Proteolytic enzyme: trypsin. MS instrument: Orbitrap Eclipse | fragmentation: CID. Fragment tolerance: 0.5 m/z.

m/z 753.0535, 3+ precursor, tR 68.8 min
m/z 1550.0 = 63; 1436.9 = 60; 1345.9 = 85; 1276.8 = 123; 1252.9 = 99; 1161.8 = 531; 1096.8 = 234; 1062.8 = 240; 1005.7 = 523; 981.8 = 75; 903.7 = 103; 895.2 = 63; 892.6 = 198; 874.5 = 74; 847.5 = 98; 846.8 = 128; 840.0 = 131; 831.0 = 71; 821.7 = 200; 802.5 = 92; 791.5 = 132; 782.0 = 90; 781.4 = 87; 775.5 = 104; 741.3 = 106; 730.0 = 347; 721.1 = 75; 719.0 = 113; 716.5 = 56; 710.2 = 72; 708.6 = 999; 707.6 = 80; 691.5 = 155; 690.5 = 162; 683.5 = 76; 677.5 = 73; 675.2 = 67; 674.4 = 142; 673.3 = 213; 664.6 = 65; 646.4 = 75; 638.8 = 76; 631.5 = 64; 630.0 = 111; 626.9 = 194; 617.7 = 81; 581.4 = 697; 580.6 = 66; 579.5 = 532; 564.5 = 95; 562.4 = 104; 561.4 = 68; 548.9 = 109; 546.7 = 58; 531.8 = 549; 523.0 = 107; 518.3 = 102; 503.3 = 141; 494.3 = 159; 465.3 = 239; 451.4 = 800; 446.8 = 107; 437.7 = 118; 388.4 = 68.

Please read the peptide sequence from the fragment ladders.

The precursor at m/z 753.0535, charge 3+, has a neutral mass of 2256.139 Da.

y ions, from the C-terminus, starting at water plus a proton (19.018):
y1 451.4: +432.4 = K(+304.21)
y2 579.5: +128.1 = Q
y3 708.6: +129.1 = E
y4 821.7: +113.1 = L/I
y5 981.8: +160.1 = C(+57.02)
y6 1096.8: +115.0 = D
y? 1252.9: +156.1 = possibly R, or G + V
Last y -> MH+ (whole peptide): 1004.2 = residues not identified by this step

b series, read from the N-terminus, starting from a proton (1.007):
b1 465.3: +464.3 = C(+57.02) with the terminal +304.21
b2 562.4: +97.1 = P
b3 677.5: +115.1 = D
b4 791.5: +114.0 = N
b5 892.6: +101.1 = T
b6 1005.7: +113.1 = L/I
b7 1062.8: +57.1 = G
b8 1161.8: +99.0 = V
b9 1276.8: +115.0 = D
b10 1436.9: +160.1 = C(+57.02)
b11 1550.0: +113.1 = L/I
MH+ less water exceeds the last b ion by 689.1, corresponding to residues not identified by this step

matched_peptide = [+304.2071]-C[+57.0215]PDNTLGVDC[+57.0215]IEQK[+304.2071]; calculated_mass = 2256.138 Da. Note that the steps do not separate L from I.

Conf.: 99%
What each peak is:
451.4 → y1
465.3 → b1
523.0 → b7-H2O++
531.8 → b7++
562.4 → b2
579.5 → y2
580.6 → y2 iso1
581.4 → b8++
626.9 → y8++
630.0 → b9-H2O++
638.8 → b9++
677.5 → b3
683.5 → y9++
690.5 → y3-H2O
708.6 → y3
710.2 → b10-H2O++
719.0 → b10++
775.5 → b11++
791.5 → b4
821.7 → y4
831.0 → b12-H2O++
874.5 → b5-H2O
892.6 → b5
895.2 → b13-H2O++
981.8 → y5
1005.7 → b6
1062.8 → b7
1096.8 → y6
1161.8 → b8
1252.9 → y8
1276.8 → b9
1436.9 → b10
1550.0 → b11